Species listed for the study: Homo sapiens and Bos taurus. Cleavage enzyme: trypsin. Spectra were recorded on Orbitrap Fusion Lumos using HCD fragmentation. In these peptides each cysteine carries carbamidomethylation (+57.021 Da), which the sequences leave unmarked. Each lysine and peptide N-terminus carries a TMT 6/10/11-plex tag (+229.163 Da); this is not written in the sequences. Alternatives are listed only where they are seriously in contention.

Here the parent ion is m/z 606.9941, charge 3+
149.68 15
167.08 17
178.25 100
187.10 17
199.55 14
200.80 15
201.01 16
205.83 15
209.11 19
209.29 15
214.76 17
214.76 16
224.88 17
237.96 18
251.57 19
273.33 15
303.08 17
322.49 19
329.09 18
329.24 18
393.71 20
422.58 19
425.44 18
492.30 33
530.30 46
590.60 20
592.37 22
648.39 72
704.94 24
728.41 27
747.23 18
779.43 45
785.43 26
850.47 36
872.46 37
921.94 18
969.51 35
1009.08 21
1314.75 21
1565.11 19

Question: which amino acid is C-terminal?
R = arginine.

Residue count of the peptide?
Number of residues: 17.

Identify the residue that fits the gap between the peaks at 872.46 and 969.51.
Taking the difference yields 97.05, in agreement with proline (P), residue mass 97.05.

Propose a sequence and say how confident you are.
{"VYVGMAPSGPTGGLGAR": "99%"}

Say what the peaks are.
329.24,b(1)
492.30,b(2)
530.30,y(6)
648.39,b(4)
728.41,y(8)
779.43,b(5)
785.43,y(9)
850.47,b(6)
872.46,y(10)
969.51,y(11)

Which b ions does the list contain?
b1, b2, b4, b5 and b6.